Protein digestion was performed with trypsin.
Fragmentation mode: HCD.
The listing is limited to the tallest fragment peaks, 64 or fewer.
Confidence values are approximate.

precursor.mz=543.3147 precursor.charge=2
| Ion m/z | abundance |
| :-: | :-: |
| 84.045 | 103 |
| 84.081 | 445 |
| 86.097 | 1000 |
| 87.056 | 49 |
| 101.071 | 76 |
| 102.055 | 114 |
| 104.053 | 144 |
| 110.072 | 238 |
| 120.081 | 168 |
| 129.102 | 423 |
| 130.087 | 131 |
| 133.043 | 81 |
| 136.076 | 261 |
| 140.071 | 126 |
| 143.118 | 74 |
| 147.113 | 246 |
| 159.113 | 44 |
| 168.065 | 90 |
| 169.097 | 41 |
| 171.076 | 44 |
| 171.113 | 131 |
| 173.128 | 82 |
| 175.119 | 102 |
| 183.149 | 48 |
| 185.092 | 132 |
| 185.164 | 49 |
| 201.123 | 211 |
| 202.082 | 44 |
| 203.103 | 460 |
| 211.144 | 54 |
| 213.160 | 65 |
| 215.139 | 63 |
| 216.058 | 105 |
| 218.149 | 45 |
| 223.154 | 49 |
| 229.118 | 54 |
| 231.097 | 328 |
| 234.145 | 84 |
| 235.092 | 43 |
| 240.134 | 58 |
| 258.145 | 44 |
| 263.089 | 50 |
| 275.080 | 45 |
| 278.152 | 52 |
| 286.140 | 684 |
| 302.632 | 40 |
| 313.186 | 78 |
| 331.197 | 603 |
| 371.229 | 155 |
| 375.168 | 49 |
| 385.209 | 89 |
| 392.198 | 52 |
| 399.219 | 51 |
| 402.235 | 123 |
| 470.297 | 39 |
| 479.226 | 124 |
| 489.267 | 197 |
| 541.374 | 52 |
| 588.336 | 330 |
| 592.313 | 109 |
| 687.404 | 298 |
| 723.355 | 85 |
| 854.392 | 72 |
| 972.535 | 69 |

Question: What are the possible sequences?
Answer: LGDIVVSAPSK, probability 0.99

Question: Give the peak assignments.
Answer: Imm-K-NH3 at 84.08 | Imm-L/I at 86.10 | y1-H2O+ at 129.10 | y1-NH3+ at 130.09 | a2+ at 143.12 | y1+ at 147.11 | int. AP at 169.10 | b2+ at 171.11 | int. PS at 185.09 | int. IV-CO at 185.16 | int. DI-CO at 201.12 | int. IV at 213.16 | int. DI at 229.12 | y2+ at 234.15 | a3+ at 258.15 | b3+ at 286.14 | y3-H2O+ at 313.19 | y3+ at 331.20 | y4-NH3+ at 385.21 | y4+ at 402.24 | y5+ at 489.27 | y6+ at 588.34 | y7+ at 687.40 | y10+ at 972.54

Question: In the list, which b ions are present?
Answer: b2 and b3.

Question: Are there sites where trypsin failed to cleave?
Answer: None were missed.